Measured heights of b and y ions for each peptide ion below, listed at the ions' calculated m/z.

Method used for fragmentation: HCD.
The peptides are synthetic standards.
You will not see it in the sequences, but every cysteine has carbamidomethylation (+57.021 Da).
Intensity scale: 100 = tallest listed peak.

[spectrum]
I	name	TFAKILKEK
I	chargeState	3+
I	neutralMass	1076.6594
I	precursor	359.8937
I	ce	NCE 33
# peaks
{147.113, 31} y1
{249.123, 9} b2
{259.171, 2} y4²⁺
{276.155, 48} y2
{379.760, 22} y6²⁺
{404.250, 58} y3
{415.279, 25} y7²⁺
{488.813, 13} y8²⁺
{517.334, 79} y4
{561.340, 5} b5
{630.419, 100} y5
{758.513, 24} y6
{829.551, 10} y7

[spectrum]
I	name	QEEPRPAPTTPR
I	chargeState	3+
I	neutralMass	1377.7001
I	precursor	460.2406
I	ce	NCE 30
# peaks
{175.119, 4} y1
{258.108, 2} b2
{272.172, 7} y2
{286.164, 12} y5²⁺
{370.208, 1} y7²⁺
{373.219, 7} y3
{448.259, 6} y8²⁺
{474.267, 15} y4
{496.785, 100} y9²⁺
{561.307, 22} y10²⁺
{571.320, 27} y5
{625.828, 16} y11²⁺
{642.357, 3} y6
{739.410, 15} y7

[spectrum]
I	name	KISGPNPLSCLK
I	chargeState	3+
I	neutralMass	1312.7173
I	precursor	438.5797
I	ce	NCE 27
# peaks
{147.113, 9} y1
{242.186, 5} b2
{260.197, 9} y2
{299.171, 5} b6²⁺
{329.218, 5} b3
{347.698, 6} b7²⁺
{359.202, 86} y6²⁺
{386.240, 55} b4
{420.228, 9} y3
{483.293, 15} b5
{507.260, 100} y4
{597.336, 93} b6
{620.344, 47} y5
{717.396, 83} y6
{831.439, 1} y7

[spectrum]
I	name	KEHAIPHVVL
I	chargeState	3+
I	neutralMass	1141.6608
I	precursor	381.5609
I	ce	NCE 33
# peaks
{132.102, 65} y1
{198.106, 3} b3²⁺
{231.170, 18} y2
{233.624, 3} b4²⁺
{258.145, 5} b2
{290.166, 6} b5²⁺
{338.692, 13} b6²⁺
{395.204, 22} b3
{407.222, 100} b7²⁺
{443.269, 6} y8²⁺
{456.756, 6} b8²⁺
{466.241, 29} b4
{467.298, 2} y4
{579.325, 46} b5
{676.378, 13} b6
{813.437, 15} b7

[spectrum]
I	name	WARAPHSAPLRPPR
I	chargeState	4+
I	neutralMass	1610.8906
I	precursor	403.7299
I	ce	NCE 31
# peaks
{175.119, 17} y1
{185.116, 2} y3²⁺
{243.135, 3} b4²⁺
{272.172, 3} y2
{291.661, 2} b5²⁺
{344.202, 4} y9³⁺
{368.235, 26} y6²⁺
{369.224, 25} y3
{376.553, 4} y10³⁺
{400.232, 15} y11³⁺
{414.225, 5} b3
{415.232, 4} b11³⁺
{439.225, 6} b8²⁺
{447.269, 100} y8²⁺
{447.583, 1} b12³⁺
{452.265, 14} y12³⁺
{475.944, 96} y13³⁺
{479.934, 2} b13³⁺
{485.262, 12} b4
{515.799, 20} y9²⁺
{525.326, 5} y4
{544.293, 3} b10²⁺
{564.325, 8} y10²⁺
{582.315, 3} b5
{599.844, 5} y11²⁺
{735.462, 2} y6

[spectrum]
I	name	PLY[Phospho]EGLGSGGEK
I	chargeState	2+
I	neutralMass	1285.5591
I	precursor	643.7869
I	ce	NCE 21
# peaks
{147.113, 16} y1
{211.144, 50} b2
{390.198, 8} y4
{454.174, 27} b3
{477.230, 6} y5
{534.252, 38} y6
{583.216, 26} b4
{595.260, 22} y11²⁺
{704.357, 36} y8
{753.322, 30} b6
{810.343, 8} b7
{833.400, 34} y9
{1076.430, 100} y10
{1140.461, 17} b11
{1189.514, 25} y11

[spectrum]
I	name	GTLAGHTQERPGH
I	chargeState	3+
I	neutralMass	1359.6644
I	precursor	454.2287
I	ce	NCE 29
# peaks
{156.077, 12} y1
{159.076, 17} b2
{272.160, 2} b3
{310.151, 10} y3
{412.704, 8} y7²⁺
{448.217, 24} b9²⁺
{466.252, 5} y4
{481.234, 25} y8²⁺
{509.744, 43} y9²⁺
{545.263, 100} y10²⁺
{595.295, 9} y5
{601.805, 71} y11²⁺
{603.305, 2} b12²⁺
{723.353, 17} y6
{824.401, 39} y7

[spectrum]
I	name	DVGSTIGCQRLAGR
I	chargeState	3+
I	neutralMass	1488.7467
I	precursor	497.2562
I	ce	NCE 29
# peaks
{175.119, 2} y1
{215.103, 8} b2
{272.124, 2} b3
{459.240, 11} y8²⁺
{515.782, 8} y9²⁺
{566.306, 11} y10²⁺
{609.822, 9} y11²⁺
{638.333, 100} y12²⁺

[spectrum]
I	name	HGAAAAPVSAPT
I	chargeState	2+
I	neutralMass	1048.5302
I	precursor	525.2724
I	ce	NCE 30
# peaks
{120.066, 2} y1
{217.118, 100} y2
{288.155, 5} y3
{288.648, 8} b7²⁺
{338.182, 4} b8²⁺
{381.698, 3} b9²⁺
{408.199, 7} b5
{479.236, 34} b6
{571.309, 1} y6
{576.289, 1} b7
{675.357, 7} b8
{762.389, 8} b9
{833.426, 29} b10

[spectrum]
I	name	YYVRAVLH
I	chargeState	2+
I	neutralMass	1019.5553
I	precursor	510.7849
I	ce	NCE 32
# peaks
{156.077, 100} y1
{269.161, 19} y2
{327.134, 6} b2
{327.174, 1} b5²⁺
{347.722, 1} y6²⁺
{429.253, 5} y7²⁺
{439.266, 3} y4
{582.303, 5} b4
{595.367, 5} y5
{653.341, 7} b5
{694.436, 20} y6
{752.409, 37} b6
{857.499, 12} y7
{865.493, 77} b7

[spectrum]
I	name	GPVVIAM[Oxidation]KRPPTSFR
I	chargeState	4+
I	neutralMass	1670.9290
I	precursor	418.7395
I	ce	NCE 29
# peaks
{155.081, 46} b2
{175.119, 10} y1
{254.150, 8} b3
{322.187, 2} y2
{352.690, 4} y6²⁺
{353.218, 2} b4
{379.206, 4} y9³⁺
{402.885, 18} y10³⁺
{409.219, 9} y3
{430.741, 8} y7²⁺
{440.580, 43} y11³⁺
{466.302, 1} b5
{473.603, 61} y12³⁺
{494.788, 24} y8²⁺
{506.626, 55} y13³⁺
{538.976, 4} y14³⁺
{568.306, 20} y9²⁺
{603.824, 88} y10²⁺
{607.320, 1} y5
{660.366, 100} y11²⁺
{704.373, 8} y6
{709.900, 20} y12²⁺
{759.435, 1} y13²⁺